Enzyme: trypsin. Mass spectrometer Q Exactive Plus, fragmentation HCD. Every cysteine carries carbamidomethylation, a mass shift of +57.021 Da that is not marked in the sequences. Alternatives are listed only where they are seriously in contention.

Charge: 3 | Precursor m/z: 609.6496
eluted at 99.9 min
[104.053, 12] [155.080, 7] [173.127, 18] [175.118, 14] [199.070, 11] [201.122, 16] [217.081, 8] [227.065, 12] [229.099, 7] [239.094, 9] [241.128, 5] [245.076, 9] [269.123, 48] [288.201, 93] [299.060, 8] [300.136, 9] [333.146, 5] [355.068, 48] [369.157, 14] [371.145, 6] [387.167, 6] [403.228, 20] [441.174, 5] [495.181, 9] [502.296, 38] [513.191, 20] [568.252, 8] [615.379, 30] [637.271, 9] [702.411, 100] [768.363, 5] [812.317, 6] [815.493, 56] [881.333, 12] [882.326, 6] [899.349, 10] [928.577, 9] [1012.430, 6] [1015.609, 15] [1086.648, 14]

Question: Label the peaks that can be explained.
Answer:
175.118  y1 +R
288.201  y2 +L
403.228  y3 +D
502.296  y4 +V
615.379  y5 +L
702.411  y6 +S
815.493  y7 +L
928.577  y8 +L
1015.609  y9 +S
1086.648  y10 +A
245.076  b2 +ED
513.191  b5 +PGN
812.317  b8 +PMA
899.349  b9 +S
1012.430  b10 +L
227.065  b2-H2O
495.181  b5-H2O
881.333  b9-H2O
882.326  b9-NH3
217.081  a2
155.080  internal-PG
173.127  internal-SL-CO
201.122  internal-SL
229.099  internal-PM
269.123  internal-PGN
300.136  internal-PMA
387.167  internal-PMAS
568.252  internal-PGNPMA
104.053  immonium M

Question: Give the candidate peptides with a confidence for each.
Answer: {"EDPGNPMASLLSLVDLR": "almost certain, 99%"}

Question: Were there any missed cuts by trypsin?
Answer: Missed cleavages: none.

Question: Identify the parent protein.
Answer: BTB domain-containing protein (AXG93_903s1160, A0A176W107), residues 269 to 285.

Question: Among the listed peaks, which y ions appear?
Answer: y1, y2, y3, y4, y5, y6, y7, y8, y9 and y10.